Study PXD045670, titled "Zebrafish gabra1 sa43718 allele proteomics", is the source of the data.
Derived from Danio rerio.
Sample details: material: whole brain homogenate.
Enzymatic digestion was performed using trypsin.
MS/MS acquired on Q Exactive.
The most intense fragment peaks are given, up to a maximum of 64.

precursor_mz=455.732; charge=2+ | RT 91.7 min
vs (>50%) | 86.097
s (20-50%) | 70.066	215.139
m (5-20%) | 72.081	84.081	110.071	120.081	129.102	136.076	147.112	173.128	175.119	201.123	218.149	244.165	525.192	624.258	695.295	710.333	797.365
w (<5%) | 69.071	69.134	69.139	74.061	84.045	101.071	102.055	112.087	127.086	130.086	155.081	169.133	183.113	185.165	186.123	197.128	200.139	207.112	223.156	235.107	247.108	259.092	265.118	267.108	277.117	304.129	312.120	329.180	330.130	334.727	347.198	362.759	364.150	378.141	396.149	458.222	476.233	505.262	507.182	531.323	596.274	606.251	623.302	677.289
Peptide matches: {"ISSFEEAK": "99%"}
Modified residues: none
Theoretical neutral mass: 909.4444 Da
From protein: Serine/threonine-protein phosphatase (ppp3ca, F1QD93)
Protein positions: 473-480
Species: Danio rerio
Measured neutral mass: 909.449 Da
Annotated peaks: 86.097 (imm(L/I)), 173.128 (a2), 129.102 (y1-H2O), 218.149 (y2), 797.365 (y7), 710.333 (y6), 201.123 (b2), 147.112 (y1), 120.081 (imm(F)), 84.081 (imm(K-NH3)), 329.180 (y3-H2O), 102.055 (imm(E)), 476.233 (y4), 84.045 (imm(E-H2O)), 130.086 (y1-NH3), 207.112 (int SF-CO), 623.302 (y5), 277.117 (int FE), 235.107 (int SF), 259.092 (int EE), 364.150 (int SFE), 183.113 (b2-H2O), 330.130 (int EEA), 200.139 (y2-H2O), 458.222 (y4-H2O), 312.120 (int EEA-H2O)